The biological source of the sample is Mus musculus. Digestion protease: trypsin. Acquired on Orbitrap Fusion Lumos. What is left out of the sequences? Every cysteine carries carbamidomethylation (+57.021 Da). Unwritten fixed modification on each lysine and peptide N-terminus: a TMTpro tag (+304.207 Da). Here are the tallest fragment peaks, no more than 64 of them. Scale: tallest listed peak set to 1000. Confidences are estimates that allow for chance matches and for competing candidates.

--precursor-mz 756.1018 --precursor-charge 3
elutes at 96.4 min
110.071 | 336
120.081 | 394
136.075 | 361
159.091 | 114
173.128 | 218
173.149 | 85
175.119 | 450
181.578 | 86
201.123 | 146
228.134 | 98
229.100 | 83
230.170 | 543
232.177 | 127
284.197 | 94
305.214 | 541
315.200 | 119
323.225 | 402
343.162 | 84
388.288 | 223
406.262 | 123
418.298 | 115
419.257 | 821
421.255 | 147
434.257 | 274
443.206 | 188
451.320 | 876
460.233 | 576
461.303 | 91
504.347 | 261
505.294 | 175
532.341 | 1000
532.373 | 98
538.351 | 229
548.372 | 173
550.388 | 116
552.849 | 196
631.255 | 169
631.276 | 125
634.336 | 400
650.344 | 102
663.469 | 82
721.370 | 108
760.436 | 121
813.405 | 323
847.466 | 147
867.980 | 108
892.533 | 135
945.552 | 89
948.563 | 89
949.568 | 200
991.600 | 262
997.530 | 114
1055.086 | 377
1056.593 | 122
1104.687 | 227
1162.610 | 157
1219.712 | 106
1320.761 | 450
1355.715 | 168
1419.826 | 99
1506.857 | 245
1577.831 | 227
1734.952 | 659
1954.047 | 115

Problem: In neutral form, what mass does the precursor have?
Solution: 2265.284 Da [(m/z − 1.00728) × 3].

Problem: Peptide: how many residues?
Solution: Number of residues: 15.

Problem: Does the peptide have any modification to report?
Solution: No.

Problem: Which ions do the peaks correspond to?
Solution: y1 (175.119); y4 (460.233); y5 (892.533); y6 (991.600); y7 (1104.687); y7 2+ (552.849); y8 (1219.712); y9 (1320.761); y10 (1419.826); y11 (1506.857); y13 (1734.952); y13 2+ (867.980); b1 (419.257); b2 (532.341); b4 (760.436); b5 (847.466); b8 (1162.610); y4-NH3 (443.206); a2 (504.347); internal-VT-CO (173.128); internal-VT (201.123); internal-PM (229.100); internal-PMSVTD (631.276); tag ion (305.214)

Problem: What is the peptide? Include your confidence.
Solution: NLPMSVTDIVKPGMR, 99%

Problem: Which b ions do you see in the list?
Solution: b1, b2, b4, b5 and b8.

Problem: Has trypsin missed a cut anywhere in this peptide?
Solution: No.

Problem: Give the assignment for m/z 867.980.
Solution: You are looking at y13 2+ at m/z 867.980, which corresponds to the last 13 residues (PMSVTDIVKPGMR), charge 2+.

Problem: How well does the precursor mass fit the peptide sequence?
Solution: Theory gives m/z 756.1018; the error is then +0.1 ppm.